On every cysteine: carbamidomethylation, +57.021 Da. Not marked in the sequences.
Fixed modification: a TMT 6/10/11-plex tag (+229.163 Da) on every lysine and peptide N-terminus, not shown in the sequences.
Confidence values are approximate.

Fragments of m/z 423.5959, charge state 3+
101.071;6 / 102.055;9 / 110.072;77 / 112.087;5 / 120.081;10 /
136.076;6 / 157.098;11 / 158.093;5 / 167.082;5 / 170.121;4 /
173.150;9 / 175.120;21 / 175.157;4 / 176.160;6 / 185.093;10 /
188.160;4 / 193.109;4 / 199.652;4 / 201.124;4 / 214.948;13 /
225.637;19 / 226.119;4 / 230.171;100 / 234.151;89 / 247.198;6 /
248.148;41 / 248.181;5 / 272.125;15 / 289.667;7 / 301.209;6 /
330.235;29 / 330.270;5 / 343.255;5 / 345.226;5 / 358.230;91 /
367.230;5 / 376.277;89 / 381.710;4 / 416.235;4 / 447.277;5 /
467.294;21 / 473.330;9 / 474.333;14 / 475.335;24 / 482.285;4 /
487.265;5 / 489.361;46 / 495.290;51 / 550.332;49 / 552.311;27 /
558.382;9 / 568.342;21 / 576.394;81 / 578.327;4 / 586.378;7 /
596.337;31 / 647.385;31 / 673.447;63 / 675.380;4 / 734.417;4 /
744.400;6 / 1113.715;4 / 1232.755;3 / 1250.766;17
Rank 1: QHTPSLK
Chance of being right: 99%
Other contenders: nothing close
Mods: only the fixed ones; Monoisotopic mass: 1267.7654 Da; Matched intensity: 63%; Bond coverage: 6 of 6; Protein: Wnt inhibitory factor 1 (WIF1, Q9Y5W5); Position in protein: 358-364; Measured neutral mass: 1267.766 Da
Fragment annotation: {"y1": 376.277, "y2": 489.361, "y3": 576.394, "y4": 673.447, "b1": 358.230, "b2": 495.290, "b2 2+": 248.148, "b3": 596.337, "y3-H2O": 558.382, "y6-H2O 2+": 447.277, "b3-H2O": 578.327, "b3-H2O 2+": 289.667, "b4-H2O": 675.380, "b5-H2O 2+": 381.710, "a1": 330.235, "a2": 467.294, "a3": 568.342, "internal PS-CO": 157.098, "internal PS-H2O": 167.082, "internal PS": 185.093, "internal SL": 201.124, "imm. Q": 101.071, "imm. H": 110.072, "tag ion": 230.171}

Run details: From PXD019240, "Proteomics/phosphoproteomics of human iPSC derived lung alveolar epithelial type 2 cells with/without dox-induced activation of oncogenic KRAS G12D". The sample under study is from Homo sapiens. The sample: strain: iPSC line with NKX2-1 GFP and SFTPC tdTomato reporters; material: iPSC-derived alveolar epithelial type 2 cells; genotype: doxycycline-inducible KRAS G12D in AAVS1; extract: whole proteome; tmt mix: doxycycline vs vehicle. For digestion, trypsin was used. Mass spectrometer used: Q Exactive HF-X. Processing: isotope clusters collapsed and converted to charge 1; other peaks left as measured.